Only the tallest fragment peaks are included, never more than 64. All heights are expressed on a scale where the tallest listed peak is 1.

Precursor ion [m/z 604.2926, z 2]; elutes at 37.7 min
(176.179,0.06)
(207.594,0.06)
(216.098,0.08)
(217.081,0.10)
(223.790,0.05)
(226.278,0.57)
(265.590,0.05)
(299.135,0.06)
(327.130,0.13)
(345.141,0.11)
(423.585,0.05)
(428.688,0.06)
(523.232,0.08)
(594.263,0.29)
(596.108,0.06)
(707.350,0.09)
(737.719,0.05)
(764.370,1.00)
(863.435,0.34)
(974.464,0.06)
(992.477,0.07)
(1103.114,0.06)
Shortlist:
  AGSEVGLANAM[+31.9898]R, probability 85%
Explained intensity: 67%
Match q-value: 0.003
Protein match: glutamate--tRNA ligase (CHLRE_11g467547v5, A8JF35)
Residues: 364-375
Annotated peaks:
(176.179,0.06) <?>
(207.594,0.06) <?>
(216.098,0.08) <b3>
(217.081,0.10) <internal SE>
(223.790,0.05) <?>
(226.278,0.57) <?>
(265.590,0.05) <?>
(299.135,0.06) <?>
(327.130,0.13) <b4-H2O>
(345.141,0.11) <b4>
(423.585,0.05) <?>
(428.688,0.06) <?>
(523.232,0.08) <y4>
(594.263,0.29) <y5>
(596.108,0.06) <?>
(707.350,0.09) <y6>
(737.719,0.05) <?>
(764.370,1.00) <y7>
(863.435,0.34) <y8>
(974.464,0.06) <y9-H2O>
(992.477,0.07) <y9>
(1103.114,0.06) <?>

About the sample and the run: The study covers Synechocystis sp. PCC 6803 and Chlamydomonas reinhardtii. Experimental condition: extract: co-immunoprecipitation eluate, in-gel trypsin digest. enzyme=trypsin. The fragments were produced by HCD.